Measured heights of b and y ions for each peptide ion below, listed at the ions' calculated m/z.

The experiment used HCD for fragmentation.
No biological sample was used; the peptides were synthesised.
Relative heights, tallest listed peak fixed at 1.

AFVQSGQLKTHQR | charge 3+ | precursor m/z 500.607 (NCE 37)
175.119 (0.292) [y1] 219.113 (1.000) [b2] 303.178 (0.261) [y2] 318.181 (0.062) [b3] 335.193 (0.062) [y5 2+] 391.735 (0.108) [y6 2+] 440.236 (0.431) [y3] 455.764 (0.031) [y7 2+] 484.275 (0.292) [y8 2+] 527.791 (0.954) [y9 2+]
541.284 (1.000) [y4] 591.821 (0.461) [y10 2+] 641.355 (0.569) [y11 2+] 669.379 (0.738) [y5] 714.889 (0.031) [y12 2+] 782.463 (0.477) [y6] 910.522 (0.092) [y7] 967.543 (0.246) [y8] 1054.575 (0.539) [y9] 1182.634 (0.031) [y10]

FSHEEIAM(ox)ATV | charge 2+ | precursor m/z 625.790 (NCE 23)
118.086 (0.060) [y1] 219.134 (0.580) [y2] 235.108 (0.020) [b2] 290.171 (0.140) [y3] 372.167 (0.050) [b3] 407.690 (0.030) [b7 2+] 437.206 (0.070) [y4] 481.208 (0.520) [b8 2+] 501.209 (0.050) [b4] 508.244 (0.080) [y5]
516.726 (0.620) [b9 2+] 567.250 (1.000) [b10 2+] 621.328 (0.020) [y6] 630.252 (0.120) [b5] 743.336 (0.280) [b6] 814.373 (0.330) [b7] 961.408 (0.500) [b8] 1032.446 (0.720) [b9] 1133.493 (0.090) [b10]

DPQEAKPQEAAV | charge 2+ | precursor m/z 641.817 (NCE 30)
118.086 (0.310) [y1] 189.123 (0.760) [y2] 213.087 (0.420) [b2] 260.160 (0.070) [y3] 341.146 (0.320) [b3] 470.188 (0.710) [b4] 512.241 (0.550) [b9 2+] 517.262 (0.060) [y5] 535.777 (0.050) [y10 2+] 541.225 (0.870) [b5]
547.759 (1.000) [b10 2+] 583.278 (0.450) [b11 2+] 584.304 (0.220) [y11 2+] 614.314 (0.610) [y6] 669.320 (0.160) [b6] 742.409 (0.280) [y7] 813.446 (0.540) [y8] 894.432 (0.130) [b8] 942.489 (0.520) [y9] 1023.474 (0.210) [b9]
1070.548 (0.170) [y10] 1094.511 (0.380) [b10] 1165.548 (0.140) [b11]

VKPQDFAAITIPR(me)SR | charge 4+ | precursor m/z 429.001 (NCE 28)
175.119 (0.040) [y1] 228.171 (0.030) [b2] 262.151 (0.020) [y2] 265.164 (0.070) [y4 2+] 284.658 (0.030) [b5 2+] 321.706 (0.060) [y5 2+] 372.230 (0.470) [y6 2+] 428.772 (0.860) [y7 2+] 464.290 (1.000) [y8 2+] 495.944 (0.090) [y13 3+]
499.809 (0.690) [y9 2+] 529.320 (0.120) [y4] 538.642 (0.130) [y14 3+] 568.309 (0.130) [b5] 573.343 (0.140) [y10 2+] 630.857 (0.130) [y11 2+] 642.405 (0.020) [y5] 694.886 (0.070) [y12 2+] 715.377 (0.060) [b6] 726.422 (0.060) [b13 2+]
743.452 (0.070) [y6] 786.414 (0.050) [b7] 857.452 (0.020) [b8]

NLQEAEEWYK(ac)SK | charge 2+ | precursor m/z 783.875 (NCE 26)
147.113 (0.070) [y1] 228.134 (0.350) [b2] 234.145 (0.250) [y2] 356.193 (0.430) [b3] 404.250 (0.330) [y3] 485.235 (0.200) [b4] 541.761 (0.010) [y8 2+] 556.273 (0.090) [b5] 567.314 (0.390) [y4] 670.312 (0.260) [y10 2+]
685.315 (0.060) [b6] 726.854 (0.060) [y11 2+] 753.393 (0.440) [y5] 814.358 (0.050) [b7] 882.436 (0.420) [y6] 1000.437 (0.040) [b8] 1011.478 (0.610) [y7] 1082.515 (0.790) [y8] 1163.500 (0.040) [b9] 1211.558 (1.000) [y9]
1333.606 (0.030) [b10] 1339.616 (0.540) [y10]

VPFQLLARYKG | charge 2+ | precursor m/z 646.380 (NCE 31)
197.128 (0.210) [b2] 204.134 (0.040) [y2] 344.197 (0.060) [b3] 367.198 (0.050) [y3] 472.255 (0.120) [b4] 474.785 (0.050) [y8 2+] 523.299 (0.080) [y4] 548.319 (0.220) [y9 2+] 585.340 (0.070) [b5] 594.336 (0.330) [y5]
596.846 (1.000) [y10 2+] 608.864 (0.100) [b10 2+] 707.420 (0.420) [y6] 820.504 (0.600) [y7] 925.562 (0.040) [b8] 948.562 (0.610) [y8] 1095.631 (0.570) [y9] 1192.684 (0.120) [y10]

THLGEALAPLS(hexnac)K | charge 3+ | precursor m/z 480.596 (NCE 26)
147.113 (0.050) [y1] 239.114 (1.000) [b2] 324.184 (0.080) [y4 2+] 352.198 (0.580) [b3] 361.695 (0.040) [b7 2+] 397.214 (0.020) [b8 2+] 409.219 (0.060) [b4] 445.740 (0.030) [b9 2+] 538.262 (0.120) [b5] 601.337 (0.020) [y10 2+]
609.299 (0.380) [b6] 647.361 (0.210) [y4] 718.398 (0.040) [y5] 722.383 (0.360) [b7] 793.420 (0.300) [b8] 1003.557 (0.060) [b10]

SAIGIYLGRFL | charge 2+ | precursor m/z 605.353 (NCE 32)
159.076 (0.120) [b2] 272.160 (0.060) [b3] 279.170 (0.030) [y2] 329.182 (0.290) [b4] 442.266 (0.030) [b5] 492.293 (0.300) [y4] 605.377 (0.440) [y5] 768.440 (1.000) [y6] 881.524 (0.210) [y7] 931.536 (0.050) [b9]
938.546 (0.920) [y8] 1051.630 (0.080) [y9]

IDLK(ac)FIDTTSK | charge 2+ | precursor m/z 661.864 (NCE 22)
147.113 (0.030) [y1] 229.118 (0.190) [b2] 234.145 (0.060) [y2] 335.193 (0.060) [y3] 342.202 (0.130) [b3] 436.240 (0.120) [y4] 491.266 (0.080) [y8 2+] 512.308 (0.420) [b4] 547.808 (0.980) [y9 2+] 551.267 (0.300) [y5]
605.322 (0.140) [y10 2+] 659.376 (0.210) [b5] 664.351 (0.360) [y6] 772.460 (0.130) [b6] 811.420 (1.000) [y7] 887.487 (0.060) [b7] 981.525 (0.390) [y8] 988.535 (0.020) [b8] 1089.583 (0.010) [b9] 1094.609 (0.200) [y9]
1209.636 (0.140) [y10]